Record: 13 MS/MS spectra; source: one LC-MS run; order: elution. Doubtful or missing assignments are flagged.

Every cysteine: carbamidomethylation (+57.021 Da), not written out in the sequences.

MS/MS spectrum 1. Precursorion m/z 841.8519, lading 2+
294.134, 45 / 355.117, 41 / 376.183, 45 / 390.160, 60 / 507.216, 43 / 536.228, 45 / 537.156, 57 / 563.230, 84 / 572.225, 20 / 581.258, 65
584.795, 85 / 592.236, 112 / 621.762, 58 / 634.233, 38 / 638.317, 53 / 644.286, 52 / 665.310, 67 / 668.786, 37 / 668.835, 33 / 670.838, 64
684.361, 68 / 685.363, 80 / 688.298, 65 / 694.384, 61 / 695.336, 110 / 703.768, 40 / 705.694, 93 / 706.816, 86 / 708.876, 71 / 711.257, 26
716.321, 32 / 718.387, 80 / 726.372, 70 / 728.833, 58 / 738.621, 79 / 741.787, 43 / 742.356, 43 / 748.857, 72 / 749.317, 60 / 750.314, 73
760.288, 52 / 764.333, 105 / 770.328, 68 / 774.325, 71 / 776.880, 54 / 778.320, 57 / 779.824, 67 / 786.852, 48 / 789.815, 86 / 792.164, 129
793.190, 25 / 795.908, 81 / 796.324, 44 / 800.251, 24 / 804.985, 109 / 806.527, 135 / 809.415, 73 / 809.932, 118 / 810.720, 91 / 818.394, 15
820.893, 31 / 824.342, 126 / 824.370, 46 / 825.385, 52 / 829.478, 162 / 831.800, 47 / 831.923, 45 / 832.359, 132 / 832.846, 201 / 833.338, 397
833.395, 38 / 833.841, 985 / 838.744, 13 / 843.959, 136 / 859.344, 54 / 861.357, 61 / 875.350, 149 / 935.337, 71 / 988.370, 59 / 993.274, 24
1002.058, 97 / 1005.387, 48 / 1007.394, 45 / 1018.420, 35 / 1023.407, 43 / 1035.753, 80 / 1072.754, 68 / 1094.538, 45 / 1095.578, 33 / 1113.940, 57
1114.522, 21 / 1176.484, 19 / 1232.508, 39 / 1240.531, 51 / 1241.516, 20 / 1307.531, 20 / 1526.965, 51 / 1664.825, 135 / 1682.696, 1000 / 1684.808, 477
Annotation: {"y4+": 376.183, "y5+": 507.216, "y6+": 644.286, "y8+": 875.350, "y11+": 1240.531, "y14++": 749.317, "b11+": 1176.484, "b12+": 1307.531, "b6-NH3+": 563.230, "b15-NH3++": 760.288, "parent-H2O++": 832.846, "parent-NH3++": 833.338, "parent+": 1682.696}
Candidate peptides:
- QGEGAHVECAHMDGGK [0.90]
PTMs: only the fixed ones

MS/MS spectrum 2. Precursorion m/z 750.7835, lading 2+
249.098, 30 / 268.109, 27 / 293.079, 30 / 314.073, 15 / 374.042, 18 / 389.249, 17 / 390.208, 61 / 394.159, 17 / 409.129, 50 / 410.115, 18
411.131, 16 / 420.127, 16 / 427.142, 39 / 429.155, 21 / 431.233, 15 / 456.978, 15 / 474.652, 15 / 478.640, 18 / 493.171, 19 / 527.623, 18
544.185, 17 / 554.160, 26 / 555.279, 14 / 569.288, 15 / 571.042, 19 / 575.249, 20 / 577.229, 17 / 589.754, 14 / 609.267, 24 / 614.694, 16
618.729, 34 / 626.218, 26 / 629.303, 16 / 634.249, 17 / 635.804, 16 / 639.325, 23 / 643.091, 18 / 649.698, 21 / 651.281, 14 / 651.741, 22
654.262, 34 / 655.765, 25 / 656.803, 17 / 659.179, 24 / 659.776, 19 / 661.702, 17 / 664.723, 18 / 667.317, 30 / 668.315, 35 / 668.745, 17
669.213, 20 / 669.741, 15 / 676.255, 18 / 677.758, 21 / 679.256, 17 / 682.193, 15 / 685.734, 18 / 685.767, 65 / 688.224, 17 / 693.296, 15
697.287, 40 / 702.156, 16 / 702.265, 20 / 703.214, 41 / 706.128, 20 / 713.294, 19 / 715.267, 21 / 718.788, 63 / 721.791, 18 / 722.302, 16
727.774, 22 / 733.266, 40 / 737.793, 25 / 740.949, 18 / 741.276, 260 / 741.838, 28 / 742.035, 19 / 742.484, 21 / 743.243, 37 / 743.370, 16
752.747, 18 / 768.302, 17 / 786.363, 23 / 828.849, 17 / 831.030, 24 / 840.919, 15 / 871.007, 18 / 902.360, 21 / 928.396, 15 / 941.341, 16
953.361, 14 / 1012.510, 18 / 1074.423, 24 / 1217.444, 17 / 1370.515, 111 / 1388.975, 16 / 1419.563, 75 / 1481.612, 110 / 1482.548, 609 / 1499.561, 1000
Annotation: {"y4+": 390.208, "y6+": 667.317, "y9+": 1074.423, "b3+": 427.142, "b5+": 703.214, "b7++": 474.652, "y10-NH3+": 1217.444, "y11-NH3++": 677.758, "b2-H2O+": 249.098, "b3-H2O+": 409.129, "parent-CH4SO++": 718.788}
Candidate peptides:
- EHCM(ox)EMNYGASR [0.65]
- EHCMEM(ox)NYGASR [0.25]
The peaks do not settle the modification site.

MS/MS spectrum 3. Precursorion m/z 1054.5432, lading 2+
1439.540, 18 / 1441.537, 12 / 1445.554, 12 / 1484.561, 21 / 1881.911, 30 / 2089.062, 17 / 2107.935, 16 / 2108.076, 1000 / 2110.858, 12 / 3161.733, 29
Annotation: {"y16+": 1881.911, "parent+": 2108.076}
Candidate peptides:
- IIHPLLQTSTESPCENLR [0.60]
- something else [0.40]

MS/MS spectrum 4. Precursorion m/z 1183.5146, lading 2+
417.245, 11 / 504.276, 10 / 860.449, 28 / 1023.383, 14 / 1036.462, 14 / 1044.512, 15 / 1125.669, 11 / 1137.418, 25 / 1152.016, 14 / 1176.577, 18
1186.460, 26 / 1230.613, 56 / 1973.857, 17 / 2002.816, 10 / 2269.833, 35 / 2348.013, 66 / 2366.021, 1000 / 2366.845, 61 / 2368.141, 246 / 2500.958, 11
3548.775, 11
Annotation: {"y4+": 417.245, "y5+": 504.276, "y8+": 860.449, "y11+": 1230.613, "y18++": 1036.462, "b17-H2O+": 2002.816, "parent+": 2366.021}
Candidate peptides:
- MYVTM(ox)CGYNPSWENLSAAQK [0.80]
- M(ox)YVTMCGYNPSWENLSAAQK [0.05]
The peaks do not settle the modification site.

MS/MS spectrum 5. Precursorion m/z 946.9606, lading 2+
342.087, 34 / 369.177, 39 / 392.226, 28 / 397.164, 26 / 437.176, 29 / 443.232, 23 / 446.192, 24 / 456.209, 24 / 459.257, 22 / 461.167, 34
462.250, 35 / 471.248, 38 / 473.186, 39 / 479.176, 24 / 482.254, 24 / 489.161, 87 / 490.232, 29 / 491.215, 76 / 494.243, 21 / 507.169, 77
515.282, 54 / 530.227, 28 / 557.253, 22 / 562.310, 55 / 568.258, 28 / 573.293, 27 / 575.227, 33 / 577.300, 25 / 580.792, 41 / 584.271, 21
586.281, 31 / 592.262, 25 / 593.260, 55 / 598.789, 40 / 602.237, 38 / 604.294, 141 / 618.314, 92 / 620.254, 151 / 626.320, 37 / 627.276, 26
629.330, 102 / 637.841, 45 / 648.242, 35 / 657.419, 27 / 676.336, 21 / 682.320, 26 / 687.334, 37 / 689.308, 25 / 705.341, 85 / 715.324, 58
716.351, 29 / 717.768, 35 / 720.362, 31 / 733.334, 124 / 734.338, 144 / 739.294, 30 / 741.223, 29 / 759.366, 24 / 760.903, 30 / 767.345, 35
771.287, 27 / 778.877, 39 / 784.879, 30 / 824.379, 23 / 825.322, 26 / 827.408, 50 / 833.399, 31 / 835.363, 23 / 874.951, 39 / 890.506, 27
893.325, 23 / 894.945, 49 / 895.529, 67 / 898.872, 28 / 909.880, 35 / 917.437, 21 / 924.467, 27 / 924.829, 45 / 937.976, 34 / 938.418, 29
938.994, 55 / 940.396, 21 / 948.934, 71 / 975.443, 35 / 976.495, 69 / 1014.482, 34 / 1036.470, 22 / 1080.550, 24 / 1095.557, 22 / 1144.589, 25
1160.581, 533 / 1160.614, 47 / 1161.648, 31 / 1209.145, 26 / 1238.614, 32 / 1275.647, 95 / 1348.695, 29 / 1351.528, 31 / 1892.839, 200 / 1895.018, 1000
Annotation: {"y4+": 462.250, "y9+": 976.495, "y11+": 1160.581, "y11++": 580.792, "b4+": 507.169, "b5+": 620.254, "b6+": 733.334, "b8+": 917.437, "b3-H2O+": 342.087, "b4-H2O+": 489.161, "b5-H2O+": 602.237, "b6-H2O+": 715.324, "a4+": 479.176, "a5+": 592.262, "a6+": 705.341, "DDFL internal": 491.215}
Candidate peptides:
- EDDFLLPSGLQESSVEK [0.90]
PTMs: none

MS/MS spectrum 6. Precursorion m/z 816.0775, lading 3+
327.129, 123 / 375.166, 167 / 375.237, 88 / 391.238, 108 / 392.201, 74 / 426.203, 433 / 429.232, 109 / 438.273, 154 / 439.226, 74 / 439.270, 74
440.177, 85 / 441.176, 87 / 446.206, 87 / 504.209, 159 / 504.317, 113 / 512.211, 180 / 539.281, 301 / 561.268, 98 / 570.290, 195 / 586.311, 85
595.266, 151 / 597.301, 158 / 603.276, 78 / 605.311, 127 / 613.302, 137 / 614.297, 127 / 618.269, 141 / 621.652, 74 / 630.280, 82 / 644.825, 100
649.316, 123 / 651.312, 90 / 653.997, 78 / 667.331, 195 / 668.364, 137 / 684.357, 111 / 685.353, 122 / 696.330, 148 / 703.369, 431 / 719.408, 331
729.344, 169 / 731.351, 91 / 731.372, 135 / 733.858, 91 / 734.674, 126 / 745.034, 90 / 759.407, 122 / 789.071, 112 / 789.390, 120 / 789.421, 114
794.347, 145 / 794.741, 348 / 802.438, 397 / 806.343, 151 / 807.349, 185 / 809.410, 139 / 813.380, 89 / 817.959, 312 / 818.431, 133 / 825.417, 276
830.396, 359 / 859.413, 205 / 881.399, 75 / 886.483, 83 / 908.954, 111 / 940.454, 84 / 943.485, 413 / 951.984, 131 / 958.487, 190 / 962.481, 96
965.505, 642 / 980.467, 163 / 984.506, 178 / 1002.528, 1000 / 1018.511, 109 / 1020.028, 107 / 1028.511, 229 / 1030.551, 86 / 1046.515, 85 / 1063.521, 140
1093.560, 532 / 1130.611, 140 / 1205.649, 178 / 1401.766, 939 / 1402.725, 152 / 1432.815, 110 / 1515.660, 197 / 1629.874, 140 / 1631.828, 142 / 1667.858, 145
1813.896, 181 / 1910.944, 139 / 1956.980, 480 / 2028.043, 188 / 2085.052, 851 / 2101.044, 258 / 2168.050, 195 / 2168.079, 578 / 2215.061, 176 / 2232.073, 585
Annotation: {"y3+": 391.238, "y4+": 504.317, "y7+": 719.408, "y10+": 1002.528, "y11+": 1130.611, "y17++": 943.485, "y18+": 1956.980, "y19+": 2028.043, "y20+": 2085.052, "y21+": 2232.073, "b6+": 561.268, "b20++": 1028.511, "y10-H2O+": 984.506, "y21-CH4SO+": 2168.079, "y21-NH3+": 2215.061, "b7-H2O+": 614.297, "b8-CH4SO+": 731.372, "parent-CH4SO+++": 794.741, "YNY internal": 441.176, "AYNY internal": 512.211}
Candidate peptides:
- TLM(ox)GAAAYNYIMKPADSGALIMK [0.90]
PTMs: oxidation on M3

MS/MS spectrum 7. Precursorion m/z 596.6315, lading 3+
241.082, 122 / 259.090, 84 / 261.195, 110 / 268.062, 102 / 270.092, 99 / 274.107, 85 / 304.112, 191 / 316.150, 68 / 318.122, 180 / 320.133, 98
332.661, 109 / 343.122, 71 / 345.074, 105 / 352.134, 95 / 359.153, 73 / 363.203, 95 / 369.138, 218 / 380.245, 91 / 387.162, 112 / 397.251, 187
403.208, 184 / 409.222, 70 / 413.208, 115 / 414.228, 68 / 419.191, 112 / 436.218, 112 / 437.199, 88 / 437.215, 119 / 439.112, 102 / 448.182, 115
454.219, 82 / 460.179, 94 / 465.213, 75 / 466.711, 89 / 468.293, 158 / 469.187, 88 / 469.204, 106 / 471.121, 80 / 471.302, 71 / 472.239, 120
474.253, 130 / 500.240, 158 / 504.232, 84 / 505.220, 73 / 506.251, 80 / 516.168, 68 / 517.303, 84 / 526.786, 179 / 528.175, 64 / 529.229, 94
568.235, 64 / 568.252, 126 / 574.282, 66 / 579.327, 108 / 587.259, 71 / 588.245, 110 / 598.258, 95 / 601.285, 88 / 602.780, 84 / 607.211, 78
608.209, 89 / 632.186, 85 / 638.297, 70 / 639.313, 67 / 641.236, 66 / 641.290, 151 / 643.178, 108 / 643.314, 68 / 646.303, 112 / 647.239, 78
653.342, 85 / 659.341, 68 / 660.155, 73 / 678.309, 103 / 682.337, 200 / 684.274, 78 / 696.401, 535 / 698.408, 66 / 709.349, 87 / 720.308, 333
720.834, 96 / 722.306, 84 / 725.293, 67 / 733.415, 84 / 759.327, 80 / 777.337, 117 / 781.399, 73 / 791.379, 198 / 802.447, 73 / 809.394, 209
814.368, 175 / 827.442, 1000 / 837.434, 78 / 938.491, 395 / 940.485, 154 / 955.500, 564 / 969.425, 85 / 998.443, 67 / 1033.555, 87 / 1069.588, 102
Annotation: {"y3+": 397.251, "y4+": 468.293, "y6+": 696.401, "y7+": 827.442, "y7++": 414.228, "y8+": 955.500, "b3+": 316.150, "b5+": 504.232, "b7+": 720.308, "y5-H2O+": 579.327, "STD internal": 304.112, "VEAH internal": 437.215}
Candidate peptides:
- DSLSTDTLQMVEAHIK [0.99]
PTMs: none

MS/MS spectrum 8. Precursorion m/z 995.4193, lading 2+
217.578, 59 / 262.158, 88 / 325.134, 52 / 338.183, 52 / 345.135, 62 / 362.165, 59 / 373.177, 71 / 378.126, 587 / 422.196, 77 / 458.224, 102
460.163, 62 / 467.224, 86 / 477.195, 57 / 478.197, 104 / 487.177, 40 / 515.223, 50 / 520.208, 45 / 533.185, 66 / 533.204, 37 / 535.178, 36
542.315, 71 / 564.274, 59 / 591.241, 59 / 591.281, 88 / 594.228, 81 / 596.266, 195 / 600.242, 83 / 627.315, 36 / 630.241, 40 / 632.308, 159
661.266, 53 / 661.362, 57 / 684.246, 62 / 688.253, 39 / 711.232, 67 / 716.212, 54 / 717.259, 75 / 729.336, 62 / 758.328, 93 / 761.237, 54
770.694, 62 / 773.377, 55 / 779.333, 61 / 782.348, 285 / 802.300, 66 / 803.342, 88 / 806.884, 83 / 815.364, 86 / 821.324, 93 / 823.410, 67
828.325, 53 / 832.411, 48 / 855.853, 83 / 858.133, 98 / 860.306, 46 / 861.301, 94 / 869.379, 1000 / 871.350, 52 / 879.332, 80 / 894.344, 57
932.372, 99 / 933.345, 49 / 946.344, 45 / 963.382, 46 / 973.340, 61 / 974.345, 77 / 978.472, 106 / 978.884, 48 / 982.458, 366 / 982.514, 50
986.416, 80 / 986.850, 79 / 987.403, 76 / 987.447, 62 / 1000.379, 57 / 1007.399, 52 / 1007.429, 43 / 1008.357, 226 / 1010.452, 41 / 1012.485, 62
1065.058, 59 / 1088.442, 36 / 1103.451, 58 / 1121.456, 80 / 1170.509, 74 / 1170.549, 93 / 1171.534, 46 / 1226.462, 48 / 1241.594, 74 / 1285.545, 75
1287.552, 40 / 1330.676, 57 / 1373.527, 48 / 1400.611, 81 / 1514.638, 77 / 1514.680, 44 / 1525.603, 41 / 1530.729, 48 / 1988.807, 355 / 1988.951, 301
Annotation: {"y2+": 338.183, "y3+": 467.224, "y4+": 596.266, "y5+": 782.348, "y6+": 869.379, "y7+": 982.458, "y9+": 1170.509, "y10+": 1285.545, "b3+": 378.126, "b4+": 477.195, "b5+": 591.241, "b9+": 1008.357, "b10+": 1121.456, "y14-NH3++": 855.853, "b6-NH3+": 688.253, "b7-H2O+": 802.300, "b8-NH3+": 860.306, "b10-H2O+": 1103.451, "parent-H2O++": 986.416}
Candidate peptides:
- DFDVNNDGMISWEEYR [0.99]
PTMs: none

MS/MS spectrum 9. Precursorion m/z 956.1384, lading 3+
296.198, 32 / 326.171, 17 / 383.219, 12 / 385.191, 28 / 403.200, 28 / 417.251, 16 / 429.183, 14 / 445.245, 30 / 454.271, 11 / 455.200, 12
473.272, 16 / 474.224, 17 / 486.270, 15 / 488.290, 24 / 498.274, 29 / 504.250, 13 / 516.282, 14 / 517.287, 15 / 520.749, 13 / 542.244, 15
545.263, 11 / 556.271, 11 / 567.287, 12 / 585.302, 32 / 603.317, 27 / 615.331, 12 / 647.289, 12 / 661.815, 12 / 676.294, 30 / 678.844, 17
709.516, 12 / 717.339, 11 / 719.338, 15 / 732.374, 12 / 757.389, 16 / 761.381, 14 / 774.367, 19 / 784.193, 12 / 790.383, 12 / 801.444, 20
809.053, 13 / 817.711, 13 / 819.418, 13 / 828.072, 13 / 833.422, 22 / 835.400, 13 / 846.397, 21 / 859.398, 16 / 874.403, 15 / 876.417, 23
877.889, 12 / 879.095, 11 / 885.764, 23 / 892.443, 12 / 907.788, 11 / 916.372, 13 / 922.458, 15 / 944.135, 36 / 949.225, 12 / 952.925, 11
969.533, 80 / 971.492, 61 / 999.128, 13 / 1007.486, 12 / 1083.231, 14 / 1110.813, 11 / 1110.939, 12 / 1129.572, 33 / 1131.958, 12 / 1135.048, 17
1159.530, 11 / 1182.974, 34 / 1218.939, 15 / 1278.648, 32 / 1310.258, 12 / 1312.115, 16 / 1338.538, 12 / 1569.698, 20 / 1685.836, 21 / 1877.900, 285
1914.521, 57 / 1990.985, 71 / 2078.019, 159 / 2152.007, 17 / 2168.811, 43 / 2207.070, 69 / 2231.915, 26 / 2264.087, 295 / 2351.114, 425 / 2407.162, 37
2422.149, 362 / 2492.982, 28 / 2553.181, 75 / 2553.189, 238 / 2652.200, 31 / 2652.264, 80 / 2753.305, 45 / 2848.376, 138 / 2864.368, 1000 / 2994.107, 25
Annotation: {"y6+": 732.374, "y7+": 833.422, "y9+": 1007.486, "y9++": 504.250, "y12++": 661.815, "y13++": 719.338, "y17+": 1877.900, "y18+": 1990.985, "y19+": 2078.019, "y20+": 2207.070, "y21+": 2264.087, "y22+": 2351.114, "y23+": 2422.149, "y24+": 2553.189, "y25+": 2652.264, "y26+": 2753.305, "b4+": 445.245, "b5+": 516.282, "b6+": 603.317, "b9+": 876.417, "b3-H2O+": 296.198, "b5-H2O+": 498.274, "b6-H2O+": 585.302, "b10-H2O+": 971.492, "a4+": 417.251, "a5+": 488.290, "TVMA internal": 403.200}
Candidate peptides:
- ITVMASGESLPIVMDTVDSSTGHYTVR [0.99]
PTMs: none

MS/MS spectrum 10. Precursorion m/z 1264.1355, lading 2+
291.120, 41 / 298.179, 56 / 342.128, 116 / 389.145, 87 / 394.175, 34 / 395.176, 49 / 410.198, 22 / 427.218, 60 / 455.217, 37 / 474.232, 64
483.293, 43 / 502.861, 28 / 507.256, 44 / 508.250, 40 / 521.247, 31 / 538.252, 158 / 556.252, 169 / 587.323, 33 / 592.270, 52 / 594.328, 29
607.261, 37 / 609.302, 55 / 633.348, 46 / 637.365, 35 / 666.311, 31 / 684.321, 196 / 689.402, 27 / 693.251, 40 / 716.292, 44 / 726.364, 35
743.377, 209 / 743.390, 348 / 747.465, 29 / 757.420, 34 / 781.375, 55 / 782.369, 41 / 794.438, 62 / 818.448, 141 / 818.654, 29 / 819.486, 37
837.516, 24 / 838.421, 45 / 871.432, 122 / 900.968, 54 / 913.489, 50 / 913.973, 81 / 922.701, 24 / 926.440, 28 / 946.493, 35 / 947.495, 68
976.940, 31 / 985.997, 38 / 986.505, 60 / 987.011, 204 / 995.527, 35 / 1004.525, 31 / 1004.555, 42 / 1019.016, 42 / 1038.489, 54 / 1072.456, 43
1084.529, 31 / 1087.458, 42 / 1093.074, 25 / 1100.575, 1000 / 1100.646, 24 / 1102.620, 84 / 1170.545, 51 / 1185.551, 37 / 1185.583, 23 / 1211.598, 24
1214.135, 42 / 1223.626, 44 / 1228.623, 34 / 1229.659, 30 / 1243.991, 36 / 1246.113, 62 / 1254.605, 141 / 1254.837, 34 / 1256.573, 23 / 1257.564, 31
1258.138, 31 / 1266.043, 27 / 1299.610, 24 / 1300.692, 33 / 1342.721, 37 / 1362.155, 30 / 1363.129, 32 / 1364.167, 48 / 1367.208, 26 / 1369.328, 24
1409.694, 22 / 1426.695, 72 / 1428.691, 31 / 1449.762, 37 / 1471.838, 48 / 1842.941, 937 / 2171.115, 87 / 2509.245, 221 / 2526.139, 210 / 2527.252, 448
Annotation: {"y3+": 394.175, "y4+": 507.256, "y7+": 818.448, "y8+": 946.493, "y10+": 1100.575, "y11+": 1228.623, "y17++": 913.973, "y9-NH3+": 986.505, "y11-NH3+": 1211.598, "b3-NH3+": 342.128, "b4-NH3+": 455.217, "b5-NH3+": 556.252, "b6-NH3+": 684.321, "b7-NH3+": 781.375, "b13-H2O+": 1409.694}
Candidate peptides:
- QTELTQPGSMILQPGQPLTLSCK [0.90]
PTMs: only the fixed ones

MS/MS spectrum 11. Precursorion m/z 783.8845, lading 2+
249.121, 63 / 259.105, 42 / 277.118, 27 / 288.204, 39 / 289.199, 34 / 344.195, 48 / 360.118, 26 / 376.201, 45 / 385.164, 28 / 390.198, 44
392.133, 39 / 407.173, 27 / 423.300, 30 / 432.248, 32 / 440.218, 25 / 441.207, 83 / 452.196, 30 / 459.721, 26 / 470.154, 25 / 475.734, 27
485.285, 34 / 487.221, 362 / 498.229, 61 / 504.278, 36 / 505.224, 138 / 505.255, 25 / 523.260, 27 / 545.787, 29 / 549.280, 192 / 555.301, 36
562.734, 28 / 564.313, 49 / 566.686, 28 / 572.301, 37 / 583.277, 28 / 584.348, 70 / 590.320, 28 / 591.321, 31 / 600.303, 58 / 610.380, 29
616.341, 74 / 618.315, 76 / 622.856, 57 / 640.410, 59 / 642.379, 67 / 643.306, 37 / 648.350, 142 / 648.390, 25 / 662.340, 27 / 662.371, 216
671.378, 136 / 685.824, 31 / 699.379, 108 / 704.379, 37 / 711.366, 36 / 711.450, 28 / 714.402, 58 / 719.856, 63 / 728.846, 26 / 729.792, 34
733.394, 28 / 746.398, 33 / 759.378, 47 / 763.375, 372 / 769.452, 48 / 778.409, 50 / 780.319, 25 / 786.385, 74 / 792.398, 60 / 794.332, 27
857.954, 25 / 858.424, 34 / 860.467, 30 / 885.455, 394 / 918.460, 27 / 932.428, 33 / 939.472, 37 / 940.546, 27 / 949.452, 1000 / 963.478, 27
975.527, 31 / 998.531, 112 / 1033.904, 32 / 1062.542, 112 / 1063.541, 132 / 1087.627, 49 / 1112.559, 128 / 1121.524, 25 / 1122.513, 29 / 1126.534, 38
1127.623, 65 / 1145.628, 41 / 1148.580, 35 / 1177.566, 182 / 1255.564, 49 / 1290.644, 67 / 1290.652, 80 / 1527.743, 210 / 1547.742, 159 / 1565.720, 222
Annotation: {"y2+": 288.204, "y4+": 549.280, "y5+": 648.350, "y6+": 763.375, "y7+": 949.452, "y8+": 1062.542, "y9+": 1177.566, "y10+": 1290.652, "b2+": 277.118, "b3+": 390.198, "b4+": 505.224, "b5+": 618.315, "y4-CH4SO+": 485.285, "y5-CH4SO+": 584.348, "y6-CH4SO+": 699.379, "y7-CH4SO+": 885.455, "y7-NH3+": 932.428, "y8-NH3++": 523.260, "b2-H2O+": 259.105, "b4-H2O+": 487.221, "b5-H2O+": 600.303, "b6-H2O+": 786.385, "a2+": 249.121, "a5+": 590.320, "y8+ 13C": 1063.541}
Candidate peptides:
- EFLDIWDVNM(ox)LR [0.99]
PTMs: oxidation on M10

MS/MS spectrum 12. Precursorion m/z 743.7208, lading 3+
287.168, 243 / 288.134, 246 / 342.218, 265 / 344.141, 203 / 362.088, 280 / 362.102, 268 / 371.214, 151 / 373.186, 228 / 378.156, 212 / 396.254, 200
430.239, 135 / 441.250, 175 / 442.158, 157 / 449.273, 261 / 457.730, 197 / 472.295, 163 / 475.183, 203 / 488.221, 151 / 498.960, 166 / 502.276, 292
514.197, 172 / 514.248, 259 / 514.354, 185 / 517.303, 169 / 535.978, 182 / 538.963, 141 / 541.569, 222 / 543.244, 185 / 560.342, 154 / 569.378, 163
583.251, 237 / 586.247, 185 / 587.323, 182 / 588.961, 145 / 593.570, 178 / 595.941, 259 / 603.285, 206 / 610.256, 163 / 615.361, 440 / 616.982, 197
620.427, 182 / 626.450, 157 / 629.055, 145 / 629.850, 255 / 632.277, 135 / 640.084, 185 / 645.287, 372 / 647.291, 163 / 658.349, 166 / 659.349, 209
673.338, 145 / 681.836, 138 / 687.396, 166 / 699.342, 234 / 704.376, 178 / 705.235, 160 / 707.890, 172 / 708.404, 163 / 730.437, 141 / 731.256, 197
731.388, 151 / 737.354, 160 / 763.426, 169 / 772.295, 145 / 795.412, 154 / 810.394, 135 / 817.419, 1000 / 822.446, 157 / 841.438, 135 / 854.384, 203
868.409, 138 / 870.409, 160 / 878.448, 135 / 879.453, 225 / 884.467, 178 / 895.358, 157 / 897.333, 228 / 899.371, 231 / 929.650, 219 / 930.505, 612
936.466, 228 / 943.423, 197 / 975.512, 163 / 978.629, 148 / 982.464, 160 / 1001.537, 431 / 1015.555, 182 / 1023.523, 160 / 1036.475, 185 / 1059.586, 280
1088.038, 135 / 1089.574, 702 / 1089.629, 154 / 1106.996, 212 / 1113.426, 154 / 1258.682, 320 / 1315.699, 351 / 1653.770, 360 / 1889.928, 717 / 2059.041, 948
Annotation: {"y4+": 502.276, "y5+": 615.361, "y7+": 817.419, "y8+": 930.505, "y9+": 1001.537, "y12+": 1258.682, "y12++": 629.850, "y13+": 1315.699, "y13++": 658.349, "y14++": 707.890, "y17++": 879.453, "y20+": 2059.041, "y18-NH3++": 936.466, "MDD internal": 362.102, "LMDD internal": 475.183}
Candidate peptides:
- AVGLMDDLVGGLSALSDLHAFK [0.90]
PTMs: none

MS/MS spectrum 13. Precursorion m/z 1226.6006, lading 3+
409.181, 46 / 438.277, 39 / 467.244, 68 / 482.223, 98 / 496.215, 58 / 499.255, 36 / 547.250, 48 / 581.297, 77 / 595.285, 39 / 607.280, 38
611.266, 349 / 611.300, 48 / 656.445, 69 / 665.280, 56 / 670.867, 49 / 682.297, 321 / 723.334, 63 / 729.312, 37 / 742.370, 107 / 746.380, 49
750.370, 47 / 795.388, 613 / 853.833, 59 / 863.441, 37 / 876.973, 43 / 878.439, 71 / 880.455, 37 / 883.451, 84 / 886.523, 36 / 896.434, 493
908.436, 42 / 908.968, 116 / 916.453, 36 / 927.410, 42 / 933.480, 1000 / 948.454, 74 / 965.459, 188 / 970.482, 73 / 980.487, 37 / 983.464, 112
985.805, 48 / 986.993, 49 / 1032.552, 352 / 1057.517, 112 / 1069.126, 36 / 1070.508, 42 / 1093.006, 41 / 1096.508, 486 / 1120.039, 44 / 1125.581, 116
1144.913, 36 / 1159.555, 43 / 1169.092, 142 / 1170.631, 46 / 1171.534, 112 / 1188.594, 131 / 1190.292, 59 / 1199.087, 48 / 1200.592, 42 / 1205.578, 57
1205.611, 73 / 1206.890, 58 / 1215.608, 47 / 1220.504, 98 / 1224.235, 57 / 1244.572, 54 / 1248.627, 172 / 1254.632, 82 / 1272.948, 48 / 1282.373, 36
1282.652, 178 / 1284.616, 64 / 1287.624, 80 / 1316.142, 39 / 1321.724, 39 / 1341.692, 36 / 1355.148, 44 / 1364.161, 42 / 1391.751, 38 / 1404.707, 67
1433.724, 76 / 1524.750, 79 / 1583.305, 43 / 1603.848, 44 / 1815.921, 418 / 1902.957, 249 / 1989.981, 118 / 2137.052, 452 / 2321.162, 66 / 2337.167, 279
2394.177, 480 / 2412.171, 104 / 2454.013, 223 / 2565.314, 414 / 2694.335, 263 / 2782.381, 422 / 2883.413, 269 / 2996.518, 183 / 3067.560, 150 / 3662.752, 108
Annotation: {"y3+": 409.181, "y4+": 496.215, "y5+": 595.285, "y6+": 723.334, "y8+": 933.480, "y8++": 467.244, "y9+": 1032.552, "y10++": 581.297, "y11+": 1248.627, "y13+": 1404.707, "y14++": 746.380, "y17+": 1815.921, "y18+": 1902.957, "y19+": 1989.981, "y20+": 2137.052, "y21++": 1125.581, "y22+": 2337.167, "y22++": 1169.092, "y23+": 2394.177, "y25++": 1282.652, "y27+": 2782.381, "y28+": 2883.413, "y29+": 2996.518, "y30+": 3067.560, "b4+": 482.223, "b5+": 611.266, "b6+": 682.297, "b7+": 795.388, "b8+": 896.434, "b9+": 983.464, "b11+": 1171.534, "b12+": 1284.616, "y8-NH3+": 916.453, "y19-NH3++": 986.993, "y23-H2O++": 1188.594, "y28-NH3++": 1433.724, "b6-NH3+": 665.280, "b8-H2O+": 878.439, "b9-H2O+": 965.459, "b10-H2O+": 1096.508, "b24-H2O+": 2412.171}
Candidate peptides:
- (pyro)-QELQEALTSMGLGSLFSSPNLSGVSEVPLQVSSM(ox)R [0.99]
PTMs: cyclisation to pyroglutamate on the N-terminus and oxidation on M34

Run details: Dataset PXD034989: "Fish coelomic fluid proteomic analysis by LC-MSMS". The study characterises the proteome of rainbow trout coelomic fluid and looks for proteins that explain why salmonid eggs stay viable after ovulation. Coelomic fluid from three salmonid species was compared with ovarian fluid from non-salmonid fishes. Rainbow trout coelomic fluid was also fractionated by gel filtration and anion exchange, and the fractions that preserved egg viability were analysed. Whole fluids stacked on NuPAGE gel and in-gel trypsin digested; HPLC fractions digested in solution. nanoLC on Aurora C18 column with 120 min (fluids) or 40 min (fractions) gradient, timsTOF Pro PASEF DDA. Proteins were proteolysed with trypsin. Measured on timsTOF Pro.